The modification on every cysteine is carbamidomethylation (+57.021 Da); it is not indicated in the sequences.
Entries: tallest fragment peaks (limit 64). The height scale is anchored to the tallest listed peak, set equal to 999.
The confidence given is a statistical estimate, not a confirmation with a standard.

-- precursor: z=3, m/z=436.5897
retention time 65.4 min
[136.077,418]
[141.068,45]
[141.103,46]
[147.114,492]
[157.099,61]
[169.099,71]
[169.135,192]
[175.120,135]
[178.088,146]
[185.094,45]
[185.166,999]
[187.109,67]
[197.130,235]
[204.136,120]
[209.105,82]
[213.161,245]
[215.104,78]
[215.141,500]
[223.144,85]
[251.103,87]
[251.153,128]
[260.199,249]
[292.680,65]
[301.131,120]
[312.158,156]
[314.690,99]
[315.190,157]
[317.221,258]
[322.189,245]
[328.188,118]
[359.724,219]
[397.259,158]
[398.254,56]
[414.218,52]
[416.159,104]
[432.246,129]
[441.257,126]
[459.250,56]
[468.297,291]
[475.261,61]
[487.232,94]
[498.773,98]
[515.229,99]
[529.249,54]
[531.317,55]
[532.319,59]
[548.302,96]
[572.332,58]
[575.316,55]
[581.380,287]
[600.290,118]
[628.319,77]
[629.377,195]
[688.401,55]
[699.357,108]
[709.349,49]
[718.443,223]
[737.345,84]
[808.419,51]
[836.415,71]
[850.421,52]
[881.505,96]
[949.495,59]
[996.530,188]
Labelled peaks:
- 185.17: a2+
- 147.11: y1+
- 136.08: Imm-Y
- 468.30: y4+
- 581.38: y5+
- 260.20: y2+
- 213.16: b2+
- 322.19: int. HIA
- 718.44: y6+
- 359.72: y6++
- 996.53: y8+
- 397.26: y3+
- 251.15: int. HI
- 441.26: y7++
- 301.13: int. YH
- 328.19: int. LVD
- 416.16: int. DYH
- 515.23: int. VDYH
- 498.77: y8++
- 881.51: y7+
- 548.30: y9++
- 209.11: int. AH
- 215.10: int. VD
- 187.11: int. VD-CO
- 459.25: int. HIAH
- 414.22: int. YHI
Candidate: VLVDYHIAHLK
Confidence: 99%
Runners-up: -
Modified residues: none
Molecular formula: C62H98N16O15
Theoretical neutral mass: 1306.7398 Da
Precursor error: +5.7 ppm
Bonds covered: 9 of 10
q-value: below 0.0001
Residues whose order the peaks leave open: V1-L2

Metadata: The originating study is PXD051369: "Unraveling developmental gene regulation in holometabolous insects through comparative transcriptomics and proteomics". Material from Bombyx mori was analysed. Recorded for this sample: material: whole animal; time: egg, freshly laid (white); stage: egg. Protease used: trypsin. Instrument and fragmentation method: Orbitrap Exploris 480, HCD.